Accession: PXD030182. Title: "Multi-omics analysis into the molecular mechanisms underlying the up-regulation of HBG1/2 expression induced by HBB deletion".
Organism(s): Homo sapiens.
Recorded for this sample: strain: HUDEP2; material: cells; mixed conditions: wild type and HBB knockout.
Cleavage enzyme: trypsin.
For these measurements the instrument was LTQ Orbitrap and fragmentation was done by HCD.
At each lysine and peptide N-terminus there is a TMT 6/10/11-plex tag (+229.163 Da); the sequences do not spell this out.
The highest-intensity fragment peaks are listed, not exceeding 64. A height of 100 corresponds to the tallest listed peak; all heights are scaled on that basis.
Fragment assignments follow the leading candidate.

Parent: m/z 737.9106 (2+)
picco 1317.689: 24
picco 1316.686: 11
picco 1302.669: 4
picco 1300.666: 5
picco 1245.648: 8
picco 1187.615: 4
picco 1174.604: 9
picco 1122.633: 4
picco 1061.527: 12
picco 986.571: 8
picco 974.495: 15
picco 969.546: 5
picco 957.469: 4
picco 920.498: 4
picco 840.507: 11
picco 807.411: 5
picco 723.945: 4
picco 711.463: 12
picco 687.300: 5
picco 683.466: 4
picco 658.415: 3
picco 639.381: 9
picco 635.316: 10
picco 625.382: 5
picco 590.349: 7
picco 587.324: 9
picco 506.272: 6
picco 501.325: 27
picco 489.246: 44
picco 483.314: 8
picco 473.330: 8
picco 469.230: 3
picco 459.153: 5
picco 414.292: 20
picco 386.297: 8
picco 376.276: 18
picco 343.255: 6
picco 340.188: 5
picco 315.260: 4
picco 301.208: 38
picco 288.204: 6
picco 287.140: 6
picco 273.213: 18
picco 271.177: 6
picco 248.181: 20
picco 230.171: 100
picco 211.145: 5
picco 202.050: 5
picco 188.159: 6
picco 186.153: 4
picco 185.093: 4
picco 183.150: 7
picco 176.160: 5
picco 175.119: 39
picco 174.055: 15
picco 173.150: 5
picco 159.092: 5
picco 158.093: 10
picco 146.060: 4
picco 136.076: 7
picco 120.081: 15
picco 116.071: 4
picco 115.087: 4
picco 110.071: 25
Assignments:
y1	175.119
y2	288.204
y3	506.272
y4	635.316
y7	974.495
y8	1061.527
y9	1174.604
b1	301.208
b2	414.292
b3	501.325
b5	711.463
b6	840.507
b7	969.546
b8	1187.615
y1-NH3	158.093
y2-NH3	271.177
y3-NH3	489.246
y7-NH3	957.469
b3-H2O	483.314
a1	273.213
a2	386.297
a3	473.330
a5	683.466
PL-CO internal	183.150
SP internal	185.093
PL internal	211.145
PLE internal	340.188
PLEE internal	469.230
PLEEW[Dioxidation] internal	687.300
immonium W	159.092
tag ion	230.171
Putative peptide: ALSPLEEW[Dioxidation]LR (90%)
Modifications: dioxidation on W8 | Molecular formula: C64[13C]4H108N15[15N]O20 | Theoretical neutral mass: 1473.8030 Da | Error: +2.4 ppm | Matched intensity: 63% | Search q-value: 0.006 | Protein: Valine--tRNA ligase (VARS1, P26640) | Residues: 138-147 | Order not fixed by the main ion series: P4-L5